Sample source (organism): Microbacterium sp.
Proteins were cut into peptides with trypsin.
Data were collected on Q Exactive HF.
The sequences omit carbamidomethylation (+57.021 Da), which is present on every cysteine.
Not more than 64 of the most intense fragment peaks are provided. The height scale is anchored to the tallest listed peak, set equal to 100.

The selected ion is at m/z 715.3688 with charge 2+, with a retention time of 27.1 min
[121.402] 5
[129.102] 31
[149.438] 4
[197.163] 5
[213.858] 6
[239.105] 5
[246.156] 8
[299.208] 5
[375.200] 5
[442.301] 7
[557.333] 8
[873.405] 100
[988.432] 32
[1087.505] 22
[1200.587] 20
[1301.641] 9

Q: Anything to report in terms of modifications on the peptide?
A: No modifications to list.

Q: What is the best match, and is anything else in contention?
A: KTLVDPNATDEAR
Posterior probability: 0.99

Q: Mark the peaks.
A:
ion	m/z
y2	246.156
y3	375.200
b4	442.301
b5	557.333
y8	873.405
y9	988.432
y10	1087.505
y11	1200.587
y12	1301.641

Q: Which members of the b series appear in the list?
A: b4 and b5.

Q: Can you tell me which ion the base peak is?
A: The ion y8 accounts for m/z 873.405: the last 8 residues (PNATDEAR), charge 1+.

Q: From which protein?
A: Small ribosomal subunit protein uS14 (rpsN, A0A147F112, Microbacterium testaceum), residues 29 to 41; it is shared, with other genes numbering 1.

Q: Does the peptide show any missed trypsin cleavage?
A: Number missed: 1, directly after K1.